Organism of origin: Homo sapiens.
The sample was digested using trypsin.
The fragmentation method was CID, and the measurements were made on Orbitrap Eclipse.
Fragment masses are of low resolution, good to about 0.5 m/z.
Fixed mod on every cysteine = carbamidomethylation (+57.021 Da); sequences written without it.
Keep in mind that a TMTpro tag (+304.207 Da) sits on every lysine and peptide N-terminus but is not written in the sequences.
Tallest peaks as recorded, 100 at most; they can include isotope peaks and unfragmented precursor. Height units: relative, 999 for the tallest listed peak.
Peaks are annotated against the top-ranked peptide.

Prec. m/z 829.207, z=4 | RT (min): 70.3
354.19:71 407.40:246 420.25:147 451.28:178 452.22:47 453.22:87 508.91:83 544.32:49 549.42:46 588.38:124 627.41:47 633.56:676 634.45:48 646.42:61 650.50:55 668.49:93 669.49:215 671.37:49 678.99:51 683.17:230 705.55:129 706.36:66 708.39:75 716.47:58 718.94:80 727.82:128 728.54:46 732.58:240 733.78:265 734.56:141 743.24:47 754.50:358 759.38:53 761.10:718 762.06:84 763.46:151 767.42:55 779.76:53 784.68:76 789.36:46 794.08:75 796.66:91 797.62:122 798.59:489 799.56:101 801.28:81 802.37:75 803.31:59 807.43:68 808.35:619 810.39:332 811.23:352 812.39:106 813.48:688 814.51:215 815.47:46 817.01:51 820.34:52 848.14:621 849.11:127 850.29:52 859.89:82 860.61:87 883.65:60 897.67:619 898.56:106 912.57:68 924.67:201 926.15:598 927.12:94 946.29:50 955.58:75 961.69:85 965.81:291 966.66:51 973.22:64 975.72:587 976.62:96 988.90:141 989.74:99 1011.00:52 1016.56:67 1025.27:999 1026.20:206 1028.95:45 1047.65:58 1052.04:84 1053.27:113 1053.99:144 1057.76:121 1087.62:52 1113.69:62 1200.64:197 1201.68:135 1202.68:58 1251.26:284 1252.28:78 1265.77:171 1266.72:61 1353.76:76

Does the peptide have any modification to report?
No, none.

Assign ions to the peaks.
y1 = 451.28, y2 = 588.38, y3 = 716.47, y4 = 813.48, y4²⁺ = 407.40, y5 = 912.57, y9 = 1265.77, y9²⁺ = 633.56, y10²⁺ = 683.17, y11²⁺ = 732.58, y12²⁺ = 761.10, y13²⁺ = 810.39, y14²⁺ = 859.89, y15²⁺ = 924.67, y17²⁺ = 1057.76, y17³⁺ = 705.55, y24³⁺ = 965.81, b1 = 420.25, b3 = 646.42, b4 = 759.38, b6 = 1016.56, b7 = 1087.62, b8 = 1200.64, b9²⁺ = 669.49, b10²⁺ = 733.78, b11²⁺ = 798.59, b12²⁺ = 848.14, b13²⁺ = 897.67, b14²⁺ = 926.15, b15²⁺ = 975.72, b16²⁺ = 1025.27, b21²⁺ = 1251.26, y1 iso1 = 452.22, y4 iso1 = 814.51, y9 iso1 = 1266.72

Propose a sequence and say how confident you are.
DPEIQEALHEEVVGVVPAGQVPQHK, secure, 99%

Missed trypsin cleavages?
Missed cleavages: none.

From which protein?
Sterol 26-hydroxylase, mitochondrial (CYP27A1, Q02318), residues 354 to 378.